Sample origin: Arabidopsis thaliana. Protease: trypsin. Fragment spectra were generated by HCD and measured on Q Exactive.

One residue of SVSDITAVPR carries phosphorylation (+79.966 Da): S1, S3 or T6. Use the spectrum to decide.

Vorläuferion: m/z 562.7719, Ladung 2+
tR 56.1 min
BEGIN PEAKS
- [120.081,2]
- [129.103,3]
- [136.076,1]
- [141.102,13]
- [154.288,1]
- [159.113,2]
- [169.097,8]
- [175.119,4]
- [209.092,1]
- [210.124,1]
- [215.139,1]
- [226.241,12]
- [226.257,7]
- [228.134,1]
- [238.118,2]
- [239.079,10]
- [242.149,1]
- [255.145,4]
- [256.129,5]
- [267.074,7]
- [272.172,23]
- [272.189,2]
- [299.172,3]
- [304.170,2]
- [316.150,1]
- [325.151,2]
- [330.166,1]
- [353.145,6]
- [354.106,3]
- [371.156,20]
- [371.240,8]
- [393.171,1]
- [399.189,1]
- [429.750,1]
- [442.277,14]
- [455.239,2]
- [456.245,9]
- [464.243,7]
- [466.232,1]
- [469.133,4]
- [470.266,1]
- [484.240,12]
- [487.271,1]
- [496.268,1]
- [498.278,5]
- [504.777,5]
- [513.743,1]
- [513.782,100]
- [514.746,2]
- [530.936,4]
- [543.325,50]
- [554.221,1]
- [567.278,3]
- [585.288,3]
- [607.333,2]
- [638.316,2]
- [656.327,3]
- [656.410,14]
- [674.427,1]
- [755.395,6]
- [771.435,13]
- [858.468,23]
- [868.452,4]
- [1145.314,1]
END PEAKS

The modification sits at S1, so the peptide is S[+79.9663]VSDITAVPR. S1 accounts for b2 at 267.074 and y8 at 858.468, which S3 cannot do. Judged by y5 at 543.325, y6 at 656.410 and y8 at 858.468, the fit is to S1 and not to T6.

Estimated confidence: 99%
Fragment ions: 169.097 b2-98 | 175.119 y1 | 215.139 int IT | 239.079 a2 | 255.145 y2-17 | 256.129 b3-98 | 267.074 b2 | 272.172 y2 | 316.150 int SDI | 330.166 int DIT | 354.106 b3 | 371.156 b4-98 | 371.240 y3 | 442.277 y4 | 469.133 b4 | 470.266 y9-18^2+ | 484.240 b5-98 | 513.782 precursor-98^2+ | 543.325 y5 | 585.288 b6-98 | 656.327 b7-98 | 656.410 y6 | 755.395 b8-98 | 771.435 y7 | 858.468 y8